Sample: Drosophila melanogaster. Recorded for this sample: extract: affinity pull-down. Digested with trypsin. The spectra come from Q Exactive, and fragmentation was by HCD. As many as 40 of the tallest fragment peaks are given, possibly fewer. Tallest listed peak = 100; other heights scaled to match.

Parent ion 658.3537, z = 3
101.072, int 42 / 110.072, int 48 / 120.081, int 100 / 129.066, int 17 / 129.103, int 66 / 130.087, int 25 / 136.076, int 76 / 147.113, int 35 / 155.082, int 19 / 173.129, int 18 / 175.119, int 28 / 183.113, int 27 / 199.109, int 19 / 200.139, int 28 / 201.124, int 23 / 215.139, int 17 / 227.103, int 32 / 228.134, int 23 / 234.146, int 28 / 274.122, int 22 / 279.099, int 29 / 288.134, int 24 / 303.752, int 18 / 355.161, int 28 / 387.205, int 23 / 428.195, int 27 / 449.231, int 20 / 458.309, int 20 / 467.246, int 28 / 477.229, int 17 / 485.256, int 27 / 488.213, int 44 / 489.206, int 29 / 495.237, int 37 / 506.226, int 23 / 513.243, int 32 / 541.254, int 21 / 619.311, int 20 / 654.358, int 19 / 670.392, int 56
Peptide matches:
#1 QVYDLPEQPGLC[+57.0215]LLLSK	0.90
Mods: carbamidomethylation on C12
Formula: C89H145N21O27S
Calculated monoisotopic mass: 1972.0339 Da
Mass error: +2.7 ppm
Explained intensity: 39%
Bond coverage: 5 of 16
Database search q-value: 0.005
Protein: Bifunctional phosphoribosylaminoimidazole carboxylase/phosphoribosylaminoimidazole succinocarboxamide synthetase (Paics, Q9I7S8)
Residues: 25-41
Taxon: Drosophila melanogaster
Precursor neutral mass: 1972.039 Da
Residues whose order the peaks leave open: Q1-V2, Y3-D4, P6-L15
Identified fragments: 101.072 -> a1, 129.103 -> y1-18, 130.087 -> y1-17, 136.076 -> Imm-Y, 147.113 -> y1, 200.139 -> a2, 228.134 -> b2, 234.146 -> y2, 355.161 -> internal-PEQ, 387.205 -> internal-LC[+57.0215]L, 428.195 -> internal-PGLC[+57.0215], 488.213 -> b4-18, 506.226 -> b4, 619.311 -> b5